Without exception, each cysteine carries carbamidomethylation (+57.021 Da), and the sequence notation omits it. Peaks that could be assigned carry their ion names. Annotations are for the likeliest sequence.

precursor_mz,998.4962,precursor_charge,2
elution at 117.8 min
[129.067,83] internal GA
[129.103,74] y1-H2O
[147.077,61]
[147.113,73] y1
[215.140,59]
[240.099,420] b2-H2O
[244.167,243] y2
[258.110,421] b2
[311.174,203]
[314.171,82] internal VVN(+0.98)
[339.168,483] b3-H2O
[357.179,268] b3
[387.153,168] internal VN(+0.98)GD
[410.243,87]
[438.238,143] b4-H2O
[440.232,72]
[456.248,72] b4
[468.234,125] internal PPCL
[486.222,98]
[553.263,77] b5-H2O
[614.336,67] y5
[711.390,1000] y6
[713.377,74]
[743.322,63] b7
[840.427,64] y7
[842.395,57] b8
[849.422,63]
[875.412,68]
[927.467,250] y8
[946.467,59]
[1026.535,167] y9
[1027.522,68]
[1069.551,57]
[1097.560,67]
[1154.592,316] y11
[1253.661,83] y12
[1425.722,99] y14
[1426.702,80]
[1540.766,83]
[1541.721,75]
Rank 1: EQVVN(+0.98)GDVGAVSEPPCLPK (prob. 99%)
PTMs: deamidation on N5 | Share of listed intensity explained: 79% | Bond coverage: 13 of 18 | Protein match: Acyl-CoA-binding domain-containing protein 4 (ACBD4, Q8NC06) | Location: 142-160 | Protein's organism: Homo sapiens | Neutral mass: 1994.978 Da | Residues the ladder does not order: E1-Q2, G6-D7, G9-A10, P15-L17

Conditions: The origin of the sample is Homo sapiens. Conditions of this sample: method: Q Exactive, LC-MS/MS. Protein digestion was performed with trypsin. Fragmentation was done with HCD.